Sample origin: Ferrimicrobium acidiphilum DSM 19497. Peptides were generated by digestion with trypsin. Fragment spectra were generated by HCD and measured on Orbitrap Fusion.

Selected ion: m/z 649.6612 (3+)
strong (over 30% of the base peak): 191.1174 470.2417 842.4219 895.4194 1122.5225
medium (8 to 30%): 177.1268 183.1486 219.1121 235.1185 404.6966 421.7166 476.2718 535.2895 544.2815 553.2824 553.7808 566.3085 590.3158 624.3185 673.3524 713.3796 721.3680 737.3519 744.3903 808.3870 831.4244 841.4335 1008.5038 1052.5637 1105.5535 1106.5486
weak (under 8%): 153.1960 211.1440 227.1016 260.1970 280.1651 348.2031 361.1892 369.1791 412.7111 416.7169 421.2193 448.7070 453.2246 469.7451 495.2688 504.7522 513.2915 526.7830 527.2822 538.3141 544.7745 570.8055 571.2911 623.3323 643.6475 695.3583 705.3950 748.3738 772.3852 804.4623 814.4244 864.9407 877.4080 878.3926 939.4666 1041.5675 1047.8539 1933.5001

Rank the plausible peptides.
AFPHIFQ(+0.98)PLSAM(+15.99)NSQ(+0.98)IK
Confidence: 95%

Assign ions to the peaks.
183.1486 int PL-CO, 191.1174 a2, 211.1440 int PL, 219.1121 b2, 227.1016 int Q(+0.98)P, 235.1185 int PH, 260.1970 y2, 348.2031 int PHI, 369.1791 y6++, 404.6966 y7++, 412.7111 b7-H2O++, 421.7166 b7++, 453.2246 b4, 470.2417 b8++, 476.2718 y4, 495.2688 int FPHI, 504.7522 y9++, 526.7830 b9++, 527.2822 b9++ iso1, 538.3141 a5, 544.2815 y10-H2O++, 544.7745 y10-NH3++, 553.2824 y10++, 553.7808 y10++ iso1, 566.3085 b5, 590.3158 y5, 624.3185 int PHIFQ(+0.98), 673.3524 y6-CH4SO, 695.3583 b6-H2O, 713.3796 b6, 721.3680 int PHIFQ(+0.98)P, 737.3519 y6, 744.3903 y7-CH4SO, 808.3870 y7, 814.4244 a7, 831.4244 y8-CH4SO, 842.4219 b7, 864.9407 y15++, 877.4080 y8-H2O, 878.3926 y8-NH3, 895.4194 y8, 939.4666 b8, 1008.5038 y9, 1052.5637 b9, 1105.5535 y10, 1106.5486 y10 iso1

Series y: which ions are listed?
y2, y4, y5, y6, y7, y8, y9, y10 and y15.